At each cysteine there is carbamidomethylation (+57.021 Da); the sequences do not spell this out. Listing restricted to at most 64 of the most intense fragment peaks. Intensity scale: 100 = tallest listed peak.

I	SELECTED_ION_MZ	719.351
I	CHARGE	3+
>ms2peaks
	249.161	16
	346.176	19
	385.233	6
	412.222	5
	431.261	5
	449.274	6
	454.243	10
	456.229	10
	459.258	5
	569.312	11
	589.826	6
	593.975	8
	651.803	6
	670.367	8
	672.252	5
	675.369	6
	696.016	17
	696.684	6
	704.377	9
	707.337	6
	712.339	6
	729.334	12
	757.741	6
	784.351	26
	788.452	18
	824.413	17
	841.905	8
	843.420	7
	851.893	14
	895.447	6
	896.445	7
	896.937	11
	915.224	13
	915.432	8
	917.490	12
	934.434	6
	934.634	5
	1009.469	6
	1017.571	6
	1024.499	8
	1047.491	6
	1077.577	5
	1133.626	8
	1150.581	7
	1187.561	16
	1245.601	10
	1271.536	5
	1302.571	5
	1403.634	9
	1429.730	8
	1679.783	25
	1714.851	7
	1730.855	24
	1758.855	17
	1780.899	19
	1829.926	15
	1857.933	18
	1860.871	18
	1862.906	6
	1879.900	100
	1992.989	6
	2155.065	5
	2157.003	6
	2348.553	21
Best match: YISLIYTN(+0.98)YEAGKDDYVK
Probability: 99%
Theoretical neutral mass: 2155.0361 Da; Bond coverage: 10 of 17; Neutral mass: 2155.031 Da; Residues the ladder does not order: I5-Y6, G12-K18
Annotation: 249.16 (a2) | 346.18 (b3-H2O) | 459.26 (b4-H2O) | 651.80 (y11++) | 824.41 (y7) | 895.45 (y8) | 896.45 (y8 iso1) | 896.94 (y15++) | 1024.50 (y9) | 1187.56 (y10) | 1302.57 (y11) | 1403.63 (y12) | 1679.78 (y14) | 1879.90 (y16) | 1992.99 (y17)

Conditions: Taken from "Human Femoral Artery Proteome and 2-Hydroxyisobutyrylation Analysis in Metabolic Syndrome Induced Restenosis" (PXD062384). The sample analysed here came from Homo sapiens. Protease: trypsin. MS used: timsTOF Pro. Fragment m/z values are singly charged equivalents where a charge could be assigned, and as recorded otherwise.